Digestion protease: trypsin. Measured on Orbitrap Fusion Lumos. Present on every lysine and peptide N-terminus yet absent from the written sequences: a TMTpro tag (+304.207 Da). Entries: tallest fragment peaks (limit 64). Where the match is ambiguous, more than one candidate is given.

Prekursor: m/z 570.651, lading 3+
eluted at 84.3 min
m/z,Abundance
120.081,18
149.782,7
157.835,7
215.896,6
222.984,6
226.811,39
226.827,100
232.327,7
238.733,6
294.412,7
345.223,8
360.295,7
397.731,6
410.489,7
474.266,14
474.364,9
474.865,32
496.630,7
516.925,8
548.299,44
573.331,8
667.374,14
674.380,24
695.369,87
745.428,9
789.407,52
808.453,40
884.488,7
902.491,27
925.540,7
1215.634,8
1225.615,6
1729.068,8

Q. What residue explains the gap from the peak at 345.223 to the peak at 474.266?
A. Observed 129.043, residue mass 129.043, matched to glutamate (E).

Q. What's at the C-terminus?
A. Arginine [R].

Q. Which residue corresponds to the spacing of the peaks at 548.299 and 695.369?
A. The two peaks differ by 147.070; this matches phenylalanine (F), residue mass 147.068.

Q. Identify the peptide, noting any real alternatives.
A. GGEFIIDTVEAVR
ID confidence: very high, 99%

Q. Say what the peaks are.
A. 120.081 imm(F), 345.223 y3, 474.266 y4, 548.299 b3, 573.331 y5, 667.374 a4, 674.380 y6, 695.369 b4, 789.407 y7, 808.453 b5, 884.488 y8-H2O, 902.491 y8

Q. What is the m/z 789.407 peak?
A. The identity of the m/z 789.407 peak is y7: the last 7 residues (DTVEAVR), charge 1+.

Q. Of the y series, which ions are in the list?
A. y3, y4, y5, y6, y7 and y8.

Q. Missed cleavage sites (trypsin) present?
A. No missed cleavages.

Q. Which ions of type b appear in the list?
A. b3, b4 and b5.